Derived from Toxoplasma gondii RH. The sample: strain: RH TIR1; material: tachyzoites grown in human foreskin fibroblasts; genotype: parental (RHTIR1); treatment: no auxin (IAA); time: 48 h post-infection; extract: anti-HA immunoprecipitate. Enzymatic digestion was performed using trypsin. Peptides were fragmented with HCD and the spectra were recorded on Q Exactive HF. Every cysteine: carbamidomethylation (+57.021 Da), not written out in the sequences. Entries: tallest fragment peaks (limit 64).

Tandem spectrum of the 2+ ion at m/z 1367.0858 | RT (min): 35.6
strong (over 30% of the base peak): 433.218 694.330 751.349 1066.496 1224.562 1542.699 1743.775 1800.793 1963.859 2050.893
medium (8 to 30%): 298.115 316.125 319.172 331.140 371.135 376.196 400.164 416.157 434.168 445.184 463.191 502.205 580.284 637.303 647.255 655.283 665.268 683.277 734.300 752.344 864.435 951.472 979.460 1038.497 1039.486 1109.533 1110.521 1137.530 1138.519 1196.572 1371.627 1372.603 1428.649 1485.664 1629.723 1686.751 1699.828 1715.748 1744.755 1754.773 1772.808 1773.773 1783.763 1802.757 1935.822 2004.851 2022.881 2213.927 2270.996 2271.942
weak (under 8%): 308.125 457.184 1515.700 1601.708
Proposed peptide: GGGGSFGYSYGGGSGGGFSASS[Formyl]LGGGFGGGSR
Match confidence: toss-up, 40%
Next best: GGGGSFGYSYGGGSGGGFS[Formyl]ASSLGGGFGGGSR (long shot, 25%); GGGGSFGYSYGGGSGGGFSAS[Formyl]SLGGGFGGGSR (long shot, 25%)
Same sequence; the site is what is uncertain.
Neutral mass: 2732.157 Da
Ion assignments, assuming the first: b5-H2O 298.12, int GYS 308.13, b5 316.13, y3 319.17, y4 376.20, y5 433.22, b6-H2O 445.18, b6 463.19, b7-H2O 502.21, y6 580.28, y7 637.30, a8 655.28, b8-H2O 665.27, b8 683.28, y8 694.33, y9 751.35, y10 864.44, y11 979.46, y12 1066.50, y13 1137.53, y14 1224.56, y15 1371.63, y16 1428.65, y17 1485.66, y18 1542.70, y19 1629.72, y20 1686.75, y21 1743.78, y22-NH3 1783.76, y22 1800.79, y23 1963.86, y24 2050.89, y25 2213.93, y26 2271.00